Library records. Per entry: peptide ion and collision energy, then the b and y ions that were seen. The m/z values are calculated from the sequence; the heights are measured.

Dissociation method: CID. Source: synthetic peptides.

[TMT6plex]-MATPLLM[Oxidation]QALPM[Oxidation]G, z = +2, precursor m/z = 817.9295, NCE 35
320.127,599 <y3>
361.211,10 <b1>
432.248,20 <b2>
433.212,50 <y4>
504.249,10 <y5>
533.295,80 <b3>
630.348,40 <b4>
632.307,60 <y6>
743.432,120 <b5>
779.343,60 <y7>
856.516,60 <b6>
892.427,20 <y8>
1003.552,50 <b7>
1005.511,20 <y9>
1102.563,50 <y10>
1131.610,20 <b8>
1202.647,70 <b9>
1203.611,70 <y11>
1274.648,10 <y12>
1315.732,999 <b10>

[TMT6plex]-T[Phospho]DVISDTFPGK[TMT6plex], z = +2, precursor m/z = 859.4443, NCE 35
376.276,509 <y1>
411.184,150 <b1>
433.297,80 <y2>
447.250,20 <y6++>
490.766,40 <y7++>
526.211,360 <b2>
530.350,999 <y3>
547.308,20 <y8++>
596.842,90 <y9++>
625.280,290 <b3>
654.356,30 <y10++>
677.418,230 <y4>
738.364,390 <b4>
778.466,869 <y5>
825.396,40 <b5>
893.493,200 <y6>
940.423,539 <b6>
980.525,470 <y7>
1041.470,50 <b7>
1093.609,360 <y8>
1188.539,140 <b8>
1192.677,410 <y9>
1285.591,20 <b9>
1307.704,270 <y10>
1342.613,90 <b10>

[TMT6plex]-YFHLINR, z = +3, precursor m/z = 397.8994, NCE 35
175.119,80 <y1>
258.169,40 <y4++>
289.162,130 <y2>
326.698,80 <y5++>
339.184,999 <b3++>
393.234,20 <b1>
402.246,170 <y3>
452.268,40 <b5++>
509.290,30 <b6++>
515.330,659 <y4>
540.302,490 <b2>
677.361,250 <b3>

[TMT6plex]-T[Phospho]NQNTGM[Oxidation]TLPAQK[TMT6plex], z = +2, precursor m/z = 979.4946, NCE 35
376.276,120 <y1>
411.184,100 <b1>
504.334,80 <y2>
525.227,20 <b2>
575.371,30 <y3>
653.286,40 <b3>
672.424,999 <y4>
717.385,20 <y11++>
767.329,100 <b4>
774.406,20 <y12++>
785.508,160 <y5>
868.376,40 <b5>
886.556,170 <y6>
925.398,200 <b6>
1033.591,30 <y7>
1072.433,60 <b7>
1090.613,110 <y8>
1173.481,30 <b8>
1191.661,60 <y9>
1286.565,130 <b9>
1305.703,60 <y10>
1433.762,20 <y11>
1454.655,30 <b11>
1547.805,170 <y12>
1582.713,60 <b12>

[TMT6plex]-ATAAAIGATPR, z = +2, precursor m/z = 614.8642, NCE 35
175.119,40 <y1>
251.143,20 <y5++>
272.172,200 <y2>
301.207,400 <b1>
307.685,20 <y6++>
373.219,60 <y3>
402.255,370 <b2>
414.240,30 <y9++>
444.257,70 <y4>
473.292,450 <b3>
501.278,300 <y5>
544.329,919 <b4>
685.399,360 <y7>
728.450,629 <b6>
756.436,470 <y8>
785.472,370 <b7>
827.473,519 <y9>
856.509,519 <b8>
928.521,999 <y10>
957.557,609 <b9>
1054.609,100 <b10>

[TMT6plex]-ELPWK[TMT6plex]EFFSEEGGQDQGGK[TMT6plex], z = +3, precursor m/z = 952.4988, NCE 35
359.213,160 <b1>
376.276,60 <y1>
433.297,60 <y2>
472.297,220 <b2>
488.256,20 <y8++>
490.319,190 <y3>
556.847,90 <b5++>
569.350,10 <b3>
617.299,40 <y10++>
618.377,490 <y4>
621.368,240 <b6++>
694.903,190 <b7++>
733.404,190 <y5>
734.349,70 <y12++>
755.429,40 <b4>
768.437,380 <b8++>
807.883,10 <y13++>
811.953,110 <b9++>
861.463,70 <y6>
872.405,10 <y14++>
876.474,270 <b10++>
918.484,130 <y7>
940.995,140 <b11++>
969.506,140 <b12++>
975.506,370 <y8>
998.017,160 <b13++>
1051.034,90 <y15++>
1062.046,160 <b14++>
1104.548,180 <y9>
1112.687,30 <b5>
1119.560,999 <b15++>
1144.073,40 <y16++>
1183.589,340 <b16++>
1192.600,699 <y17++>
1212.100,30 <b17++>
1233.591,70 <y10>
1240.610,120 <b18++>
1241.729,60 <b6>
1249.142,160 <y18++>
1320.623,160 <y11>
1388.798,30 <b7>
1467.691,80 <y12>
1535.866,40 <b8>
1614.760,50 <y13>
1622.898,10 <b9>
1743.802,20 <y14>
1751.941,20 <b10>
1880.984,20 <b11>

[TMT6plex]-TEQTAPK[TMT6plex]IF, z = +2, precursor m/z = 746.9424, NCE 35
331.218,100 <b1>
460.260,250 <b2>
588.319,200 <b3>
607.861,919 <b7++>
636.428,40 <y3>
664.403,999 <b8++>
689.367,300 <b4>
733.481,649 <y4>
760.404,370 <b5>
804.518,240 <y5>
857.457,20 <b6>
905.566,220 <y6>
1033.624,200 <y7>
1162.667,130 <y8>

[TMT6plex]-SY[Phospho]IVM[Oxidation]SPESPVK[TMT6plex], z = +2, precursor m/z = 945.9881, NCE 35
317.202,30 <b1>
376.276,440 <y1>
475.344,60 <y2>
560.232,70 <b2>
572.397,619 <y3>
659.429,809 <y4>
673.316,250 <b3>
772.384,519 <b4>
788.472,90 <y5>
885.524,999 <y6>
919.420,360 <b5>
972.556,549 <y7>
1006.452,130 <b6>
1103.505,30 <b7>
1119.592,220 <y8>
1218.660,170 <y9>
1232.547,410 <b8>
1319.579,70 <b9>
1331.744,50 <y10>
1416.632,20 <b10>
1515.700,250 <b11>
1574.774,20 <y11>

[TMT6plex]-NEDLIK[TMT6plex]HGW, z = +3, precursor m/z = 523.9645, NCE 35
205.097,10 <y1>
262.119,60 <y2>
378.721,50 <y4++>
399.178,170 <y3>
435.263,30 <y5++>
473.256,30 <b2>
491.805,250 <y6++>
549.319,30 <y7++>
586.358,999 <b6++>
588.283,290 <b3>
654.887,140 <b7++>
683.398,20 <b8++>
701.367,100 <b4>
756.435,60 <y4>
814.451,30 <b5>

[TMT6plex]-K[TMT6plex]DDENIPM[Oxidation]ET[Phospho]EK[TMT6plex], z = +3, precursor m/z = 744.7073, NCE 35
343.670,20 <y3++>
351.731,130 <b2++>
376.276,140 <y1>
408.191,100 <y4++>
409.245,340 <b3++>
473.766,100 <b4++>
481.709,300 <y5++>
505.318,210 <y2>
530.235,619 <y6++>
586.777,80 <y7++>
587.428,999 <b1>
635.856,80 <b7++>
643.799,20 <y8++>
686.332,60 <y3>
702.455,50 <b2>
708.320,30 <y9++>
709.374,80 <b8++>
773.895,100 <b9++>
815.375,340 <y4>
817.482,40 <b3>
864.402,20 <b10++>
928.923,10 <b11++>
946.525,10 <b4>
962.410,90 <y5>
1059.463,230 <y6>
1060.568,160 <b5>
1172.547,40 <y7>
1173.652,350 <b6>
1286.590,20 <y8>
1530.660,20 <y10>

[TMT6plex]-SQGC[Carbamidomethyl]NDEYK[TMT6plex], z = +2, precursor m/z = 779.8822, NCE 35
317.202,80 <b1>
376.276,400 <y1>
445.261,130 <b2>
502.282,100 <b3>
539.339,460 <y2>
662.313,260 <b4>
668.382,979 <y3>
891.383,999 <b6>
897.452,110 <y5>
1020.425,400 <b7>
1057.482,70 <y6>
1114.504,200 <y7>
1183.489,220 <b8>
1242.562,60 <y8>

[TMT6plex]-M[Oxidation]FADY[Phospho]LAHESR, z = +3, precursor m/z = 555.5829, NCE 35
175.119,60 <y1>
262.151,340 <y2>
264.630,220 <y4++>
300.148,100 <y5++>
356.690,100 <y6++>
377.206,70 <b1>
391.194,260 <y3>
478.205,350 <y7++>
524.274,150 <b2>
528.253,999 <y4>
535.719,180 <y8++>
571.237,40 <y9++>
595.311,130 <b3>
599.290,400 <y5>
637.778,100 <b8++>
644.772,50 <y10++>
702.299,410 <b9++>
710.338,330 <b4>
712.374,100 <y6>
745.815,70 <b10++>
953.368,220 <b5>
955.403,60 <y7>
1066.452,60 <b6>
1070.430,20 <y8>
1137.489,100 <b7>

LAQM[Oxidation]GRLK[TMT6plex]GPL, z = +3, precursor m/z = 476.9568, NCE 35
185.128,70 <b2>
229.155,30 <y2>
286.176,50 <y3>
313.187,30 <b3>
337.176,10 <b6++>
378.763,10 <y5++>
393.718,30 <b7++>
456.813,90 <y6++>
460.222,40 <b4>
485.324,210 <y7++>
517.244,110 <b5>
558.842,360 <y8++>
572.347,160 <b8++>
600.858,110 <b9++>
622.871,999 <y9++>
643.434,20 <y4>
649.384,20 <b10++>
658.390,330 <y10++>
673.345,20 <b6>
756.518,10 <y5>

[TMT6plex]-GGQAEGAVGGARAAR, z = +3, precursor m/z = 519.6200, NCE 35
175.119,130 <y1>
237.151,10 <y4++>
246.156,20 <y2>
272.669,40 <y5++>
287.192,30 <b1>
301.180,20 <y6++>
317.193,80 <y3>
329.691,30 <y7++>
379.225,160 <y8++>
414.744,100 <y9++>
443.254,999 <y10++>
472.272,240 <b3>
473.294,90 <y4>
507.776,290 <y11++>
543.309,270 <b4>
544.331,60 <y5>
601.353,100 <y6>
607.323,70 <y13++>
620.833,140 <b12++>
635.834,80 <y14++>
656.352,70 <b13++>
658.374,110 <y7>
672.351,380 <b5>
691.871,729 <b14++>
729.373,320 <b6>
757.443,50 <y8>
800.410,440 <b7>
828.480,10 <y9>
885.501,20 <y10>
899.478,30 <b8>